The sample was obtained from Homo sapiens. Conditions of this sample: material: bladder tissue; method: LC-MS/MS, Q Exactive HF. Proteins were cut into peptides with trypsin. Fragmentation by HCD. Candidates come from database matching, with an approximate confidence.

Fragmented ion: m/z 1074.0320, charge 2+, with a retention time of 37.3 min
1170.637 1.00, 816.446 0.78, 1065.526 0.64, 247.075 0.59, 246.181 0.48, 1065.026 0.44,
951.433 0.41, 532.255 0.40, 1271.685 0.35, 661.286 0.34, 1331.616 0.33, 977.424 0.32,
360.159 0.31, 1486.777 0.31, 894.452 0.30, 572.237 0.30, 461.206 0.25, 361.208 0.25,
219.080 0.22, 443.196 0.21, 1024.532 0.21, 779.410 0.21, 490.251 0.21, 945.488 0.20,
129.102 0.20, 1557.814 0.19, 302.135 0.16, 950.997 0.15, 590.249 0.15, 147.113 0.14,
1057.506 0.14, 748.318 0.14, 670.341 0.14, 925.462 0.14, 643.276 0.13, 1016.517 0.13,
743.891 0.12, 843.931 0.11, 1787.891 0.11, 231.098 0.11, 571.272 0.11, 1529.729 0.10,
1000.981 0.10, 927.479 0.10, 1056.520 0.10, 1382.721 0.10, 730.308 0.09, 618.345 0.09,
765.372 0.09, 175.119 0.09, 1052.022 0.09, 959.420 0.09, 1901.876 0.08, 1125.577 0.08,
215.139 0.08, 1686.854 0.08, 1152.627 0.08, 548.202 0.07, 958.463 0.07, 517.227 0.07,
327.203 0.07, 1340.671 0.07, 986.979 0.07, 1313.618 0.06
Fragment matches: {"y1-H2O": 129.102, "y1": 147.113, "int IT": 215.139, "a2": 219.080, "int TE": 231.098, "y2": 246.181, "b2": 247.075, "int TEA": 302.135, "int TPK": 327.203, "b3": 360.159, "y3": 361.208, "b4-H2O": 443.196, "b4": 461.206, "y4": 490.251, "int PTKED": 571.272, "b5-H2O": 572.237, "b5": 590.249, "y5": 618.345, "b6-H2O": 643.276, "b6": 661.286, "int PTKEDV": 670.341, "b7-H2O": 730.308, "y13++": 743.891, "b7": 748.318, "y14++": 779.410, "y7": 816.446, "y15++": 843.931, "y16++": 894.452, "y8-H2O": 927.479, "y8": 945.488, "y17++": 950.997, "b9-H2O": 959.420, "b9": 977.424, "b18++": 1000.981, "y18++": 1016.517, "precursor-H2O++": 1065.026, "precursor-NH3++": 1065.526, "y10-H2O": 1152.627, "y10": 1170.637, "y11": 1271.685, "b12": 1331.616, "y12-NH3": 1382.721, "y13": 1486.777, "b14": 1529.729, "y14": 1557.814, "y15": 1686.854, "y16": 1787.891, "b17": 1901.876}
Call: DMITEASQTPKEPTKEDVK - 0.99
Modified residues: none | Elemental formula: C90H151N23O35S | Explained intensity: 84% | Bond coverage: 16 of 18 | Taxon: Homo sapiens | Measured neutral mass: 2146.049 Da | Order not shown by the fragments: P10-K11, P13-T14